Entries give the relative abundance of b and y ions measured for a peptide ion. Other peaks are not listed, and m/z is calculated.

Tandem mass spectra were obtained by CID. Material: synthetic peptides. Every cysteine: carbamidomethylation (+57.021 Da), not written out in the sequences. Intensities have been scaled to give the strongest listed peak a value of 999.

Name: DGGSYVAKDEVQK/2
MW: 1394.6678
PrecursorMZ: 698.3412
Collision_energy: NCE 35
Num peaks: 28
230.077 20 b3
275.171 50 y2
317.109 30 b4
374.240 100 y3
447.204 10 b9^2
458.759 30 y8^2
480.173 50 b5
503.282 220 y4
511.725 10 b10^2
540.290 110 y9^2
561.259 100 b11^2
579.241 80 b6
583.806 120 y10^2
612.317 130 y11^2
618.309 220 y5
625.288 30 b12^2
640.828 999 y12^2
650.278 80 b7
746.404 230 y6
778.373 40 b8
817.441 699 y7
893.400 230 b9
916.510 370 y8
1022.443 170 b10
1079.573 100 y9
1121.511 190 b11
1166.605 20 y10
1249.570 140 b12

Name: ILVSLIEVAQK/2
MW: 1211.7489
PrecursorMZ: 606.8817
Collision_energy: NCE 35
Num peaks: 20
227.175 320 b2
275.171 80 y2
326.244 140 b3
346.208 230 y3
413.276 110 b4
445.277 290 y4
493.798 180 y9^2
526.360 400 b5
550.340 20 y10^2
574.320 450 y5
639.444 220 b6
687.404 999 y6
768.487 190 b7
800.488 190 y7
867.555 180 b8
887.520 659 y8
938.592 170 b9
986.588 829 y9
1066.651 150 b10
1099.672 30 y10

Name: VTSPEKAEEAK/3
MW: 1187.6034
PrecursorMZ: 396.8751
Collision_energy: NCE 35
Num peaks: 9
201.123 160 b2
218.150 80 y2
385.208 689 b4
451.235 190 y8^2
486.238 270 b9^2
494.751 999 y9^2
514.251 40 b5
545.275 310 y10^2
547.272 10 y5

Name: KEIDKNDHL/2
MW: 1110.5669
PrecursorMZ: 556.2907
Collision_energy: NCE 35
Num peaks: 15
258.145 35 b2
269.161 302 y2
371.229 46 b3
384.188 81 y3
422.214 35 b7^2
486.256 430 b4
490.743 999 b8^2
492.243 441 y8^2
614.351 46 b5
626.326 360 y5
728.394 35 b6
741.353 163 y6
843.421 209 b7
854.437 244 y7
983.479 174 y8

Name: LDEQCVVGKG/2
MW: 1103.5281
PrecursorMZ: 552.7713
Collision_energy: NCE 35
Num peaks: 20
204.134 90 y2
229.118 190 b2
230.150 20 y5^2
261.156 899 y3
358.161 100 b3
360.224 609 y4
374.195 10 y7^2
438.716 120 y8^2
459.293 170 y5
486.219 200 b4
496.229 40 y9^2
515.255 190 b9^2
619.323 330 y6
646.250 80 b5
745.319 410 b6
747.382 230 y7
844.387 999 b7
876.424 410 y8
901.408 180 b8
991.451 120 y9